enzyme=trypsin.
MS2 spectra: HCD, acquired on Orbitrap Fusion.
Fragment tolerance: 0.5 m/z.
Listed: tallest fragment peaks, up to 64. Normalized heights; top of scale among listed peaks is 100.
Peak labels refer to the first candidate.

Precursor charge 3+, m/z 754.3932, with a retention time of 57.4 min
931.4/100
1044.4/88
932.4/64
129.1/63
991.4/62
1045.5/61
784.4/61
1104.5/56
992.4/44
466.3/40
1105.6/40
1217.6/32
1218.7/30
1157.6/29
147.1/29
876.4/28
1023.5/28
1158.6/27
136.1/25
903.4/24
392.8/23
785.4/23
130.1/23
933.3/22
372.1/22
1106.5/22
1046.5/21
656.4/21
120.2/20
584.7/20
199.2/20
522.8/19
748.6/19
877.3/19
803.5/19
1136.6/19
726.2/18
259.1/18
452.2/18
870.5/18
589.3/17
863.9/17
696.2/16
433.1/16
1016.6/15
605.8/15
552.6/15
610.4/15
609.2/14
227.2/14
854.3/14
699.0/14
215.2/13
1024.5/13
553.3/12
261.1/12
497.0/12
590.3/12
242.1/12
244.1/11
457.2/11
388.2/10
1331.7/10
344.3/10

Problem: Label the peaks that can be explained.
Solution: 147.1 y1, 876.4 y7, 991.4 y8, 1104.5 y9, 1217.6 y10, 609.2 y10++, 784.4 b8, 392.8 b8++, 931.4 b9, 466.3 b9++, 1044.4 b10, 522.8 b10++, 1157.6 b11, 129.1 y1-H2O, 863.9 b16-H2O++, 903.4 a9, 388.2 y3 or y6++, 748.6 precursor-H2O+++, 120.2 imm. F, 785.4 b8 13C, 877.3 y7 13C, 932.4 b9 13C, 992.4 y8 13C, 1045.5 b10 13C, 1105.6 y9 13C, 1158.6 b11 13C, 1218.7 y10 13C

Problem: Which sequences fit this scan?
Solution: {"EGRPSGEAFIILDTEEELKK": "99%"}

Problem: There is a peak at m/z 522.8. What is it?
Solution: The annotation at m/z 522.8 is b10++, which stands for the first 10 residues (EGRPSGEAFI), charge 2+.

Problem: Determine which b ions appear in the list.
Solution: b8, b9, b10 and b11.